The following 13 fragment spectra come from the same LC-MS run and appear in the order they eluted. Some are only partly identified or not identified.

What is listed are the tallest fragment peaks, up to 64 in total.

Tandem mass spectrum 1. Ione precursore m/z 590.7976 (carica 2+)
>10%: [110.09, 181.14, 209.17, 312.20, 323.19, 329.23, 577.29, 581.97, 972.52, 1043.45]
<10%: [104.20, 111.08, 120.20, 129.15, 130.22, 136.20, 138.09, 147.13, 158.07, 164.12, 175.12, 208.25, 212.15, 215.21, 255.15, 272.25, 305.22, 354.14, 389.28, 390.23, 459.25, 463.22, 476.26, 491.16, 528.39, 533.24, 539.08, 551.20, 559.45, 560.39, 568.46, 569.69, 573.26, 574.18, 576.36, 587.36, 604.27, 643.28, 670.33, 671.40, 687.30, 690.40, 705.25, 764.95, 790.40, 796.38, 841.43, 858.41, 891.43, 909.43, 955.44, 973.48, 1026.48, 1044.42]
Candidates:
1) HAD[Dehydrated]NALTFGPR (fairly high)
Neutral mass: 1179.581 Da
Peak annotations:
m/z 120.20: immonium F
m/z 158.07: y1-NH3
m/z 175.12: y1
m/z 181.14: a2
m/z 209.17: b2
m/z 255.15: y2-NH3
m/z 272.25: y2
m/z 312.20: y3-NH3
m/z 329.23: y3
m/z 459.25: y4-NH3
m/z 463.22: a5
m/z 476.26: y4
m/z 491.16: b5
m/z 577.29: y5
m/z 581.97: prec-H2O(2+)
m/z 604.27: b6
m/z 687.30: b7-H2O
m/z 690.40: y6
m/z 705.25: b7
m/z 858.41: y8-NH3
m/z 891.43: b9-H2O
m/z 909.43: b9
m/z 955.44: y9-NH3
m/z 972.52: y9
m/z 973.48: y9+i
m/z 1026.48: y10-NH3
m/z 1043.45: y10
m/z 1044.42: y10+i

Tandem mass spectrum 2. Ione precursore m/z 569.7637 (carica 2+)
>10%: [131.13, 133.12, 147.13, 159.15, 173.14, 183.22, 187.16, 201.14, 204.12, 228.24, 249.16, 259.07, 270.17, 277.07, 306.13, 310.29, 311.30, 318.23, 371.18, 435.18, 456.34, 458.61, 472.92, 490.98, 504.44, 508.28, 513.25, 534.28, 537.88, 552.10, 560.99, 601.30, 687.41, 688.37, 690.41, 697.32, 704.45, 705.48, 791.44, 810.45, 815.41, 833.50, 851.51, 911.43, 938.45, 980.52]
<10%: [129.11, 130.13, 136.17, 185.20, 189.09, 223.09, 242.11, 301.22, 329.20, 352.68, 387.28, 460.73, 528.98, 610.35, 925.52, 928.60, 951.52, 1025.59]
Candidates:
1) SAM[Oxidation]EPVW[Trp->Kynurenin]NGK (fairly high)
Neutral mass: 1137.513 Da
Peak annotations:
m/z 129.11: y1-H2O
m/z 131.13: a2
m/z 147.13: y1
m/z 159.15: b2
m/z 187.16: y2-NH3
m/z 204.12: y2
m/z 301.22: y3-NH3
m/z 306.13: b3
m/z 318.23: y3
m/z 435.18: b4
m/z 490.98: y8(2+)
m/z 508.28: y4
m/z 560.99: prec-H2O(2+)
m/z 687.41: y6-NH3
m/z 704.45: y6
m/z 705.48: y6+i
m/z 815.41: y7-H2O
m/z 833.50: y7
m/z 980.52: y8

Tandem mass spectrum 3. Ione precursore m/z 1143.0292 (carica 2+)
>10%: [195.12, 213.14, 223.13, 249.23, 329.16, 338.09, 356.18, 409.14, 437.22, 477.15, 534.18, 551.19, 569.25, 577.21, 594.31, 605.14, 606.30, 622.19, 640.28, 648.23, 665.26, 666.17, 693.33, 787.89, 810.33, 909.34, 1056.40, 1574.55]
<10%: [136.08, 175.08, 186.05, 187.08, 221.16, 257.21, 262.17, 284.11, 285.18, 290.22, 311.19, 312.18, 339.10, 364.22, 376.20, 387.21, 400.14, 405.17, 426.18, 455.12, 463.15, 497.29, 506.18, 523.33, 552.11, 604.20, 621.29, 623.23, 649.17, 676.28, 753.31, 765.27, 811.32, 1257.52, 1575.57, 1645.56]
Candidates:
1) [Acetyl]-TPDVNAAPGYSNFVGFETNSR (medium)
Neutral mass: 2284.044 Da
Peak annotations:
m/z 136.08: immonium Y
m/z 175.08: y1
m/z 213.14: a2
m/z 223.13: b2-H2O
m/z 262.17: y2
m/z 338.09: b3-H2O
m/z 356.18: b3
m/z 376.20: y3
m/z 437.22: b4-H2O
m/z 455.12: b4
m/z 477.15: y4
m/z 551.19: b5-H2O
m/z 569.25: b5
m/z 606.30: y5
m/z 622.19: b6-H2O
m/z 640.28: b6
m/z 693.33: b7-H2O
m/z 753.31: y6
m/z 787.89: y14(2+)
m/z 810.33: y7
m/z 811.32: y7+i
m/z 909.34: y8
m/z 1056.40: y9
m/z 1257.52: y11
m/z 1574.55: y14
m/z 1575.57: y14+i
m/z 1645.56: y15

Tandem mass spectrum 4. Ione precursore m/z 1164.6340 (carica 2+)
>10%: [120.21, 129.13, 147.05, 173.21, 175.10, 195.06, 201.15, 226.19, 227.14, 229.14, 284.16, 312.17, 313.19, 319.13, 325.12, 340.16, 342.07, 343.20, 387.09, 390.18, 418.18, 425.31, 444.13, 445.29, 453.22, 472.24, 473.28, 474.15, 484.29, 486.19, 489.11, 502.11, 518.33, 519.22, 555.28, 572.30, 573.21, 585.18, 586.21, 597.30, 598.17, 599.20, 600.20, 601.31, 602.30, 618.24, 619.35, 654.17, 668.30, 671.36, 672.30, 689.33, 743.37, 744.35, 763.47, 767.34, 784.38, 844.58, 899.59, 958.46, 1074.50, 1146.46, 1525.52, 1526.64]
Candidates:
1) TVFGNVALPLELDNTPKEEIK as its M+1 isotope (high)
Neutral mass: 2327.253 Da (M+1 peak)
Peak annotations:
m/z 120.21: immonium F
m/z 129.13: y1-H2O
m/z 147.05: y1
m/z 173.21: a2
m/z 201.15: b2
m/z 387.09: b4-H2O
m/z 502.11: b5-NH3
m/z 518.33: y4
m/z 519.22: b5
m/z 600.20: b6-H2O
m/z 601.31: b6-NH3
m/z 618.24: b6
m/z 671.36: b7-H2O
m/z 672.30: b7-NH3
m/z 689.33: b7
m/z 743.37: y6
m/z 763.47: y13(2+)
m/z 784.38: b8-H2O
m/z 844.58: y7
m/z 899.59: b9
m/z 958.46: y8

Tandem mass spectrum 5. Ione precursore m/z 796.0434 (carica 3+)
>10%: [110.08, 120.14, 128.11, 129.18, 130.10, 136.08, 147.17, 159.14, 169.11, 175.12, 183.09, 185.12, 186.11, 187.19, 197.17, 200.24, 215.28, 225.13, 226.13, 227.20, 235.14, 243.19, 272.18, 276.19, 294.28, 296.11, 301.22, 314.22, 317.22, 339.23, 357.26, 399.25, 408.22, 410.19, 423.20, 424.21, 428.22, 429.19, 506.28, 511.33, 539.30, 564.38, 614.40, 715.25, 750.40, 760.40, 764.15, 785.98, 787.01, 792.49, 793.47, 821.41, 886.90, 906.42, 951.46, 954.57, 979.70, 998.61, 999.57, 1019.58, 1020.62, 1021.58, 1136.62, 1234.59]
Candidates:
1) [Acetyl]-LSANWMAAAGHPGEDAGLYDAVK (fairly high)
Neutral mass: 2385.108 Da
Peak annotations:
m/z 110.08: immonium H
m/z 128.11: a1
m/z 136.08: immonium Y
m/z 147.17: y1
m/z 159.14: immonium W
m/z 215.28: a2
m/z 225.13: b2-H2O
m/z 243.19: b2
m/z 314.22: b3
m/z 317.22: y3
m/z 410.19: b4-H2O
m/z 428.22: b4
m/z 614.40: b5
m/z 715.25: y14(2+)
m/z 750.40: y15(2+)
m/z 785.98: y16(2+)
m/z 821.41: y17(2+)
m/z 886.90: y18(2+)
m/z 951.46: y9
m/z 1234.59: y12

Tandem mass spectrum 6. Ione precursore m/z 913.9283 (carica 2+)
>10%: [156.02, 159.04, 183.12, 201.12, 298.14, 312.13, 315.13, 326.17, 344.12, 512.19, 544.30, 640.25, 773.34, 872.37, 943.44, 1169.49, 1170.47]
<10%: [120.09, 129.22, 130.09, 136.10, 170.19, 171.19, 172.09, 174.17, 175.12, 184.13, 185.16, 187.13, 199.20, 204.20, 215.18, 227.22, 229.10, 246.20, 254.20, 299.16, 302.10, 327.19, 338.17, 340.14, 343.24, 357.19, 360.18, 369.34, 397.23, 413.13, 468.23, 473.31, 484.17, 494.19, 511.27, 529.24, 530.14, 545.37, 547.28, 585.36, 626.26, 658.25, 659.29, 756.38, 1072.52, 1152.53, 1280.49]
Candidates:
1) [Acetyl]-WDWQPEAVNDALNAR (medium)
Neutral mass: 1825.842 Da
Peak annotations:
m/z 159.04: immonium W
m/z 175.12: y1
m/z 201.12: a1
m/z 246.20: y2
m/z 326.17: b2-H2O
m/z 344.12: b2
m/z 360.18: y3
m/z 473.31: y4
m/z 512.19: b3-H2O
m/z 530.14: b3
m/z 544.30: y5
m/z 545.37: y5+i
m/z 585.36: y11(2+)
m/z 640.25: b4-H2O
m/z 658.25: b4
m/z 659.29: y6
m/z 756.38: y7-NH3
m/z 773.34: y7
m/z 872.37: y8
m/z 943.44: y9
m/z 1072.52: y10
m/z 1152.53: y11-NH3
m/z 1169.49: y11
m/z 1170.47: y11+i
m/z 1280.49: y12-NH3

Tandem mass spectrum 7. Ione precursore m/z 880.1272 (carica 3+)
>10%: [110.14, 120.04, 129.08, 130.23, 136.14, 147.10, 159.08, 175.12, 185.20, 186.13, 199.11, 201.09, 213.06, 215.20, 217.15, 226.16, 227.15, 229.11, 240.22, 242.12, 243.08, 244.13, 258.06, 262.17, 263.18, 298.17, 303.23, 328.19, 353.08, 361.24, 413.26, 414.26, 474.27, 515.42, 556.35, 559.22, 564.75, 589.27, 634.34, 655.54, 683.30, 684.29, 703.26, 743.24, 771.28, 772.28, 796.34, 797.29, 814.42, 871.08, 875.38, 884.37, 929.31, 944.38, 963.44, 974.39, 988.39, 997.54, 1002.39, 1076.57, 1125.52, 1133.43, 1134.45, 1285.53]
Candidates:
1) QRAEEEADKAISALQILPDTPWR as its M+1 isotope (high)
Neutral mass: 2637.360 Da (M+1 peak)
Peak annotations:
m/z 159.08: immonium W
m/z 175.12: y1
m/z 243.08: b4(2+)
m/z 328.19: a3
m/z 361.24: y2
m/z 559.22: y4
m/z 564.75: b10(2+)
m/z 655.54: y11(2+) or b18(3+)
m/z 743.24: b6
m/z 771.28: y6
m/z 772.28: y6+i
m/z 796.34: b7-H2O
m/z 797.29: b7-NH3
m/z 814.42: b7
m/z 884.37: y7
m/z 929.31: b8
m/z 997.54: y8
m/z 1125.52: y9

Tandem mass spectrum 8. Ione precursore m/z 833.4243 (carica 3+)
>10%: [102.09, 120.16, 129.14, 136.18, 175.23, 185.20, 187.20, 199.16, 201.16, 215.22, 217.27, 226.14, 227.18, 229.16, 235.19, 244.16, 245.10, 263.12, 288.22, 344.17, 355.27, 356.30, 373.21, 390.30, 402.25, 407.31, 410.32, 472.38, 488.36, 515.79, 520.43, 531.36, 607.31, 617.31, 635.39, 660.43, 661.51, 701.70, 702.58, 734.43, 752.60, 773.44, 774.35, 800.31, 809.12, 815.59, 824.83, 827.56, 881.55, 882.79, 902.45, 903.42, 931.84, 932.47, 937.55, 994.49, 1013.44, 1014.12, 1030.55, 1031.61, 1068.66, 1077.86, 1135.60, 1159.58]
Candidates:
1) VEDKYVFLTNEEKEIENEIR as its M+1 isotope (high)
Neutral mass: 2497.251 Da (M+1 peak)
Peak annotations:
m/z 120.16: immonium F
m/z 136.18: immonium Y
m/z 175.23: y1
m/z 201.16: a2
m/z 229.16: b2
m/z 288.22: y2
m/z 344.17: b3
m/z 472.38: b4
m/z 515.79: y8(2+)
m/z 531.36: y4
m/z 607.31: a5
m/z 617.31: b5-H2O
m/z 635.39: b5
m/z 660.43: y5
m/z 661.51: y5+i
m/z 734.43: b6 or b12(2+)
m/z 752.60: y12(2+)
m/z 773.44: y6
m/z 774.35: y6+i
m/z 809.12: y13(2+)
m/z 881.55: b7
m/z 882.79: y14(2+)
m/z 902.45: y7
m/z 903.42: y7+i
m/z 932.47: y15(2+)
m/z 994.49: b8
m/z 1030.55: y8
m/z 1031.61: y8+i
m/z 1068.66: y17-H2O(2+)
m/z 1077.86: y17(2+)
m/z 1159.58: y9

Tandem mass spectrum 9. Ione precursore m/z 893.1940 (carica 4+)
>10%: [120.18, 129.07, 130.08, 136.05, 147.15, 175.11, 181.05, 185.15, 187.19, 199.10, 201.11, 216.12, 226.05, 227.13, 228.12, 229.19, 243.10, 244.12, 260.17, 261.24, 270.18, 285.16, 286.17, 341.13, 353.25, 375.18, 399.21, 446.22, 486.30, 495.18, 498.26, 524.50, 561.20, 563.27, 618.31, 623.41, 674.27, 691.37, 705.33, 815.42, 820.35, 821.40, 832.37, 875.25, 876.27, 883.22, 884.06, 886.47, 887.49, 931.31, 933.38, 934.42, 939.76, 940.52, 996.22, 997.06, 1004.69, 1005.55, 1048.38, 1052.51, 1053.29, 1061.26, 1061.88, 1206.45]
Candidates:
1) ENPTALFHQ[Deamidated]VC[Carbamidomethyl]GDRPATLLLESADIDSKDDLK (very low)
2) ENPTALFHQVC[Carbamidomethyl]GDRPATLLLESADIDSKDDLK as its M+1 isotope (very low)
Neutral mass: 3568.747 Da
Peak annotations, assuming the first:
m/z 120.18: immonium F
m/z 129.07: y1-H2O
m/z 147.15: y1
m/z 216.12: a2
m/z 244.12: b2
m/z 260.17: y2
m/z 341.13: b3
m/z 375.18: y3
m/z 618.31: y5
m/z 705.33: y6
m/z 820.35: y7
m/z 821.40: y7+i
m/z 933.38: y8
m/z 1048.38: y9
m/z 1061.88: b19(2+)
m/z 1206.45: y11

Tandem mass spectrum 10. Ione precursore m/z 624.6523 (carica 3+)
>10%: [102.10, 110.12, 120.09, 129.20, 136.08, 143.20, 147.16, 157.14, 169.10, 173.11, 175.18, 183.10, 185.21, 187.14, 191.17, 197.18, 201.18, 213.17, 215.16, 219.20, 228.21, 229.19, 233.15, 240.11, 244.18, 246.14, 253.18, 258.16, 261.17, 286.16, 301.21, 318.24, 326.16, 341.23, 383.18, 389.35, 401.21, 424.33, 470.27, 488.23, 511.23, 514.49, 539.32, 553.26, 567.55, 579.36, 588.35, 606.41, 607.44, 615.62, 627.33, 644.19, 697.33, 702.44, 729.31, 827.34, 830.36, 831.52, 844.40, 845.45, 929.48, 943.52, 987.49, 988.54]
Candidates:
1) N[Deamidated]GSDLGVADVVFAGVEPPK (fairly high)
Taxon: Salmonella phage
Neutral mass: 1870.935 Da
Peak annotations:
m/z 120.09: immonium F
m/z 129.20: y1-H2O
m/z 147.16: y1
m/z 173.11: b2
m/z 244.18: y2
m/z 341.23: y3
m/z 470.27: y4
m/z 488.23: b5
m/z 579.36: y11(2+) or b12-H2O(2+)
m/z 588.35: b12(2+)
m/z 697.33: y7
m/z 830.36: b9
m/z 844.40: y8
m/z 845.45: y8+i
m/z 929.48: b10
m/z 943.52: y9

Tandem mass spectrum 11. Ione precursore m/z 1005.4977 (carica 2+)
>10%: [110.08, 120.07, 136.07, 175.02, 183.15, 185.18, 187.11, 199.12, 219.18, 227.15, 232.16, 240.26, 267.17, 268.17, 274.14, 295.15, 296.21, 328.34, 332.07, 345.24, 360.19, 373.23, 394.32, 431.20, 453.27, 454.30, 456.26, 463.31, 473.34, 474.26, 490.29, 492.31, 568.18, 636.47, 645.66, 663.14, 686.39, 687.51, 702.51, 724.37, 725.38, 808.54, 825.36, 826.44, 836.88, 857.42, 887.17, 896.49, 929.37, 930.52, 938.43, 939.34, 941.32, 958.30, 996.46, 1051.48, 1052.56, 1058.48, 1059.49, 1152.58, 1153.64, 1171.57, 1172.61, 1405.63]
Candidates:
1) FFVSEDIIEN[Deamidated]ENVQLGR (low)
2) FFVSEDIIENENVQ[Deamidated]LGR (very low)
3) FFVSEDIIENEN[Deamidated]VQLGR (very low)
Taxon: Salmonella phage
Neutral mass: 2008.981 Da
Peak annotations, assuming the first:
m/z 175.02: y1
m/z 232.16: y2
m/z 267.17: a2
m/z 295.15: b2
m/z 345.24: y3
m/z 394.32: b3
m/z 453.27: a4
m/z 456.26: y4-NH3
m/z 463.31: b4-H2O
m/z 473.34: y4
m/z 686.39: y6
m/z 725.38: b6
m/z 930.52: y8
m/z 996.46: prec-H2O(2+)
m/z 1059.49: y9
m/z 1172.61: y10

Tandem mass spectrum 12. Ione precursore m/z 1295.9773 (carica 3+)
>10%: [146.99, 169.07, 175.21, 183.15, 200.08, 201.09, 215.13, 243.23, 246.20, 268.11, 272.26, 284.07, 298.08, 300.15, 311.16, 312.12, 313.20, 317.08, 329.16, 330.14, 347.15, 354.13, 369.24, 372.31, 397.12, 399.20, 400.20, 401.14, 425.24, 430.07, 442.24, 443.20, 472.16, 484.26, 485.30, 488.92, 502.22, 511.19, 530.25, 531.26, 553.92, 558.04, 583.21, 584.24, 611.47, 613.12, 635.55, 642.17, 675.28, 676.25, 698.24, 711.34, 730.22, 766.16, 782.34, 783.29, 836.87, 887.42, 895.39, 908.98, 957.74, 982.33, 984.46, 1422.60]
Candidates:
1) AQIEEAMGGLPVEAWFDDFDIQPLASASIAQVHTAR as its M+2 isotope (fairly high)
Neutral mass: 3884.910 Da (M+2 peak)
Peak annotations:
m/z 175.21: y1
m/z 200.08: b2
m/z 246.20: y2
m/z 329.16: y3-H2O
m/z 347.15: y3
m/z 425.24: b4-NH3
m/z 442.24: b4
m/z 484.26: y4
m/z 583.21: y5
m/z 642.17: b6
m/z 711.34: y6
m/z 782.34: y7
m/z 887.42: b9
m/z 895.39: y8

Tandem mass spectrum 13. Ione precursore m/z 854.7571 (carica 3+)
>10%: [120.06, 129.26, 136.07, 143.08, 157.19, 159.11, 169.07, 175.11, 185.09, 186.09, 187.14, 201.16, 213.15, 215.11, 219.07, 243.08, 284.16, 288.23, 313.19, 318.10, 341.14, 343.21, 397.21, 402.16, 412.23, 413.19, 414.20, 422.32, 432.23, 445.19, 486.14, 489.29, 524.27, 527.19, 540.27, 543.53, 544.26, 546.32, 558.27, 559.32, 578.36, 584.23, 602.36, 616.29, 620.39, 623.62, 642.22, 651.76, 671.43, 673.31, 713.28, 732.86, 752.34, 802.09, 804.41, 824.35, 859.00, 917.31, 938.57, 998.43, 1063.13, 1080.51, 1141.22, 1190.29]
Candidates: unassigned
Neutral mass: 2561.249 Da

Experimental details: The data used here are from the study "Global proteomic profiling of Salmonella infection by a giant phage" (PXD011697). Sample species: Salmonella phage SPN3US. The protein sample was treated with trypsin for digestion. MS used: Orbitrap Fusion Lumos. Expect fragment mass errors of up to 0.5 m/z.